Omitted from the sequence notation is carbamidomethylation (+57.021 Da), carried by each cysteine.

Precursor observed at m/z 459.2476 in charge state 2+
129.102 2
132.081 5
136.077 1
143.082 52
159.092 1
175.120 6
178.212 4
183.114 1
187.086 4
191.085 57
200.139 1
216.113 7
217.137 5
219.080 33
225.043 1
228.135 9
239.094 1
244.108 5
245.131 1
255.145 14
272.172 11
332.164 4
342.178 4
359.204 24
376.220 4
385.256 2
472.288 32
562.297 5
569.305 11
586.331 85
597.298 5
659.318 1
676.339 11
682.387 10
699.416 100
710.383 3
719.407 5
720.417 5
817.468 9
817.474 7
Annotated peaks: 699.416 (y6); 586.331 (y5); 191.085 (a2); 219.080 (b2); 472.288 (y4); 359.204 (y3); 255.145 (y2-NH3); 272.172 (y2); 569.305 (y5-NH3); 682.387 (y6-NH3); 228.135 (y4-NH3++); 175.120 (y1); 217.137 (internal ML-CO); 342.178 (y3-NH3); 332.164 (b3); 245.131 (internal ML)
Proposed sequence: SMLNLSPR
Est. probability: 0.99
Modifications: none; Molecular formula: C38H68N12O12S; Error: +0.7 ppm; Backbone bonds with an ion: 6 of 7; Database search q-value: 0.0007

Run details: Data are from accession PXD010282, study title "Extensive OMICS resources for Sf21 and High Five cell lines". Species listed for the study: Spodoptera frugiperda and Trichoplusia ni. Conditions of this sample: strain: High Five; material: cells; extract: tryptic peptides, high pH reversed-phase prefractionated; method: MaxQuant Andromeda peak list, HCD FTMS. Digested with trypsin. Charge deconvolution was applied to those fragments whose charge was readable.